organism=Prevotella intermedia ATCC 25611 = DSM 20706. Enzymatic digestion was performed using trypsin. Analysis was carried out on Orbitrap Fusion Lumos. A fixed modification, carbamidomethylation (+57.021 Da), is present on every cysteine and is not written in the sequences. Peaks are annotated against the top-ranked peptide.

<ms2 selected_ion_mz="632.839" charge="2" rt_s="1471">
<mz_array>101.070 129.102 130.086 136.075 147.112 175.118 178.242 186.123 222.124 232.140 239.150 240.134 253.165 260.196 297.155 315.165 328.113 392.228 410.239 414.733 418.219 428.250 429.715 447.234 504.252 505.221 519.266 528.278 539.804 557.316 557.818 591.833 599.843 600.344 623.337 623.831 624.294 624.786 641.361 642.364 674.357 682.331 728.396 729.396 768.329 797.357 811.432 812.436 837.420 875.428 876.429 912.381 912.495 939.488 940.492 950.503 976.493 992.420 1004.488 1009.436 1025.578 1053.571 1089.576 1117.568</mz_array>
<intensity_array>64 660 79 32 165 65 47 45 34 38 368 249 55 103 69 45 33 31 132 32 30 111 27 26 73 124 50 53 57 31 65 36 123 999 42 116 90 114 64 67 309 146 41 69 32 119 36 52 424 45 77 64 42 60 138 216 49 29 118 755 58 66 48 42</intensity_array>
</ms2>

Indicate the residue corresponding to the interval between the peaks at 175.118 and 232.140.
Gap 57.022: glycine (G), residue mass 57.021.

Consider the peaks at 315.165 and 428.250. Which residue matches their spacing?
Gap of 113.085 observed, consistent with residue mass 113.084 for leucine or isoleucine (L/I).

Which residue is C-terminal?
Arginine, i.e. R.

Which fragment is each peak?
Imm-Y	136.075
y_1	175.118
y_2	232.140
b_3-H2O	297.155
b_3	315.165
b_4-H2O	410.239
b_4	428.250
y_5	504.252
y_10^2	539.804
parent-H2O^2	623.831
y_7	674.357
y_8	837.420
y_9	950.503

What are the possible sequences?
EGKLYGINSAGR
Confidence in the match: good, 90%
Probable second peptide in the scan: LREEISM[Oxidation]QIK (2+), giving y_1 147.112, y_2 260.196, b_4 528.278, b_5 641.361, b_6 728.396, b_7 875.428